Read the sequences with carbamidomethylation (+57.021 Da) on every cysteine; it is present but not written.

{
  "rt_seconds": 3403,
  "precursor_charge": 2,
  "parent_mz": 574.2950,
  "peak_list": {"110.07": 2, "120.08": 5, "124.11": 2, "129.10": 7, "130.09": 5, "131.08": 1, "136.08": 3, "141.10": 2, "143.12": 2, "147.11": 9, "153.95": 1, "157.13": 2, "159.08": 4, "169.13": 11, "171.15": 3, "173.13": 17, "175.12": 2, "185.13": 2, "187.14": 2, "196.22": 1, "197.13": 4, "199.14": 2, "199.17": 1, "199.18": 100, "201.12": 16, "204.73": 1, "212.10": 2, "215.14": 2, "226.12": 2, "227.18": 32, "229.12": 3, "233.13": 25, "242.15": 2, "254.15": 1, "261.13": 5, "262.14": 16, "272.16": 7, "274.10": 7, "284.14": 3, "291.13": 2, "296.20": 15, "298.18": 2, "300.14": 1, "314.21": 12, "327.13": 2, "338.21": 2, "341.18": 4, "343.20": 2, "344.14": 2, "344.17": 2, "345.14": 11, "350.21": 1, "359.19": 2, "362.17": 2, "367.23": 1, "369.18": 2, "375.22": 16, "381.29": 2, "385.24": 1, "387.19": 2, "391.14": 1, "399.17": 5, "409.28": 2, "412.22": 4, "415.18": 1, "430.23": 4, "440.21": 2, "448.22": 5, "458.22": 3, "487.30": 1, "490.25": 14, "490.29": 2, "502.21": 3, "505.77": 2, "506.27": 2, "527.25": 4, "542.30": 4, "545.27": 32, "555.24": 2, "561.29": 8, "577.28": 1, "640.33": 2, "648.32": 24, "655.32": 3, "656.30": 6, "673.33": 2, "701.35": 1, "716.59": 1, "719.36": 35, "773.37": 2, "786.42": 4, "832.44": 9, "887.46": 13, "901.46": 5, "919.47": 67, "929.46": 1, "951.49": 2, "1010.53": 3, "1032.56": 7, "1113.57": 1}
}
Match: M(ox)LTIQPWDK
P(correct): 60%
Could also be: M(ox)ITIQPWDK [40%]
I/L variants: identical fragment masses.
Neutral mass: 1146.575 Da
Interpreted peaks (top candidate):
129.10  y1-H2O
130.09  y1-NH3
147.11  y1
197.13  b2-CH4SO
233.13  a2
261.13  b2
262.14  y2
298.18  b3-CH4SO
344.17  b3-H2O
362.17  b3
448.22  y3
542.30  precursor-CH4SO^2+
545.27  y4
655.32  y5-H2O
656.30  y5-NH3
673.33  y5
786.42  y6
887.46  y7
Apparently also in the isolation window: IISIASADLDK (2+, m/z 573.32): b2 227.18, b3 314.21, y3 375.22, y4 490.25, y5 561.29, y6 648.32, y7 719.36, y8 832.44, y9 919.47, y10 1032.56

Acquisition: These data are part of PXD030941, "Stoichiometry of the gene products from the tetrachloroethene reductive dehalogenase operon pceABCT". Sample origin: Dehalobacter restrictus. The digesting enzyme was trypsin. Instrument used: Orbitrap Exploris 480. Fragmentation used: HCD.